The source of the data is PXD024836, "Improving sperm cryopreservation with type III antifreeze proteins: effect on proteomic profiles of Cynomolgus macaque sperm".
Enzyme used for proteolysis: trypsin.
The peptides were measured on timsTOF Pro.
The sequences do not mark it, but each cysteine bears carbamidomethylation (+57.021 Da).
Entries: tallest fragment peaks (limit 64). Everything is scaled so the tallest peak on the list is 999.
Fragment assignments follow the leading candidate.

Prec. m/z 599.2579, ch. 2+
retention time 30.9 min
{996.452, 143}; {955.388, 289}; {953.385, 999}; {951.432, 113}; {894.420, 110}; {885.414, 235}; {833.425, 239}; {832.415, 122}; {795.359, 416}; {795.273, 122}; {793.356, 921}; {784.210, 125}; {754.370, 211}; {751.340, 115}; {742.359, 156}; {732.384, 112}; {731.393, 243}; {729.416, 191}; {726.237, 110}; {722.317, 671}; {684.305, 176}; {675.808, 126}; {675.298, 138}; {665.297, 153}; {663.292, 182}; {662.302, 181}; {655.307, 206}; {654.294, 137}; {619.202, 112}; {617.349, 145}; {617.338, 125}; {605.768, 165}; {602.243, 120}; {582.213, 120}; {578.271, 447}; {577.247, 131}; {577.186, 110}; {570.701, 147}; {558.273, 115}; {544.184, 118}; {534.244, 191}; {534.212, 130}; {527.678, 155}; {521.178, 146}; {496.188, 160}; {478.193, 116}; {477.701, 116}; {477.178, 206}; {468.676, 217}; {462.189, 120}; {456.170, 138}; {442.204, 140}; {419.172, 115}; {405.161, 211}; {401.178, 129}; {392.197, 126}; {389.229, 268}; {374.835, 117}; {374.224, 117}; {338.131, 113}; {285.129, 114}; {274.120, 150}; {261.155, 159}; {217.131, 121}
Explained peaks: 217.13 -> a2 | 261.16 -> y3 | 392.20 -> y4 | 405.16 -> b3 | 468.68 -> y9-NH3²⁺ | 578.27 -> y5 | 602.24 -> b6-H2O | 665.30 -> y6 | 722.32 -> y7 | 793.36 -> y8 | 953.39 -> y9
Matches: {"MLCAGSWMGGK": 0.99}
Mods: only the fixed ones
Precursor mass error: -10.7 ppm
Intensity explained: 33%
Bond coverage: 7 of 10
Neutral mass: 1196.501 Da
Peptide ends: one end was not made by the enzyme
Residues whose order the peaks leave open: M1-L2, G9-K11